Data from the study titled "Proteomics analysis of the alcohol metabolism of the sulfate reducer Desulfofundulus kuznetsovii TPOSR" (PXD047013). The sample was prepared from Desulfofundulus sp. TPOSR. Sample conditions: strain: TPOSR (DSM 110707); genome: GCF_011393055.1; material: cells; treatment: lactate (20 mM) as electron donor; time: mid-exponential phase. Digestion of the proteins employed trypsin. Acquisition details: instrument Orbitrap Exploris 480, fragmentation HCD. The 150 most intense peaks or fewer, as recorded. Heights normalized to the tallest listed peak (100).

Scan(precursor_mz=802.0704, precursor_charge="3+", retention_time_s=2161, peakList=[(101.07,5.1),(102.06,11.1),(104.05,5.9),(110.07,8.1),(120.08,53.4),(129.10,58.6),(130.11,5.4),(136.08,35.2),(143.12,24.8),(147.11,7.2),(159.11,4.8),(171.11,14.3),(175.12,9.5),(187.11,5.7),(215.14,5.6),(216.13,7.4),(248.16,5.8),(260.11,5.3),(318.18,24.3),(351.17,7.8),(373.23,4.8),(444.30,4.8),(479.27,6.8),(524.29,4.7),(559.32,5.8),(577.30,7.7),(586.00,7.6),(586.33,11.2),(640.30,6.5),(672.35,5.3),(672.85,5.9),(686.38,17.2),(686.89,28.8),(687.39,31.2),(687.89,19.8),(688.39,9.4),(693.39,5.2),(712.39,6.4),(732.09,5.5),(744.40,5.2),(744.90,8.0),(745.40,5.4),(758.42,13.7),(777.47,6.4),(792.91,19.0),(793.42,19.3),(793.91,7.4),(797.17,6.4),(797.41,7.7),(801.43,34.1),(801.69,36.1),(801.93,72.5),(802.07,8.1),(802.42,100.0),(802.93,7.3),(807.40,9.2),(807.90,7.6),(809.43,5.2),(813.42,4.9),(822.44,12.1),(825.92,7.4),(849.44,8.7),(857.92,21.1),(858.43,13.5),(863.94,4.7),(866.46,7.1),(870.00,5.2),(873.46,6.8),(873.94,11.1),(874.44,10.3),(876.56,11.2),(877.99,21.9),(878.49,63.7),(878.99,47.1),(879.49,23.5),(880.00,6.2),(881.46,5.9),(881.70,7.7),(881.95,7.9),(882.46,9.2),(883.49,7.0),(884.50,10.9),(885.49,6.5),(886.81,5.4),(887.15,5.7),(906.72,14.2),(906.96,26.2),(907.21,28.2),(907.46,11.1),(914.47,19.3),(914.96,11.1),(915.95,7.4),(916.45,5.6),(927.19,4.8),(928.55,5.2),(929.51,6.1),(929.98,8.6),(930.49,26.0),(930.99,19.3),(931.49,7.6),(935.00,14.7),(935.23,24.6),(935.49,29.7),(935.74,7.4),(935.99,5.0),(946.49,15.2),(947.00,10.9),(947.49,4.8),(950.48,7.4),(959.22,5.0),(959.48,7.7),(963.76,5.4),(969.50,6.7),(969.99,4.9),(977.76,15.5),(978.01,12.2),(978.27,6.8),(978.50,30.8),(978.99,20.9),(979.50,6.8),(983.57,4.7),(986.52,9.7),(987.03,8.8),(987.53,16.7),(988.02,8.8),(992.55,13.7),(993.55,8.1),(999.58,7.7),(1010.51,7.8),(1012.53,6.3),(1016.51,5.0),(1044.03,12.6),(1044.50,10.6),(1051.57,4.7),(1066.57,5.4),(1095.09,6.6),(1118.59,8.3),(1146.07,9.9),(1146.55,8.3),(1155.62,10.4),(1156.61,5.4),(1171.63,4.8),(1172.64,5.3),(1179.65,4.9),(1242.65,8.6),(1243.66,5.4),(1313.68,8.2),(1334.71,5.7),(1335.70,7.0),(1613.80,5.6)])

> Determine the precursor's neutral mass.
It is 2403.189 Da, since (m/z − 1.00728) × 3 gives that value.

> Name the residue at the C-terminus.
Lysine, symbol K.

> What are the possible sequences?
IGFMGALTGNEASYGIETLKGM(ox)K
Match confidence: very high, 99%

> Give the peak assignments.
mz,ion
147.11,y1
351.17,y3
479.27,y4
693.39,y6
822.44,y7
992.55,y9
1155.62,y10
1242.65,y11
1313.68,y12
1613.80,y15
807.40,y15^2
857.92,y16^2
914.47,y17^2
978.50,y19^2
1044.03,y20^2
1146.07,y22^2
171.11,b2
318.18,b3
129.10,y1-H2O
928.55,y9-CH4SO
882.46,y17-CH4SO^2
946.49,y19-CH4SO^2
969.50,y19-H2O^2
969.99,y19-NH3^2
672.35,b7-H2O
143.12,a2
802.07,precursor^3
260.11,int MGA
102.06,E immonium
104.05,M immonium
120.08,F immonium
136.08,Y immonium
130.11,y1-H2O isotope
807.90,y15^2 isotope
858.43,y16^2 isotope
947.00,y19-CH4SO^2 isotope
978.99,y19^2 isotope
979.50,y19^2 2nd isotope
993.55,y9 isotope
1243.66,y11 isotope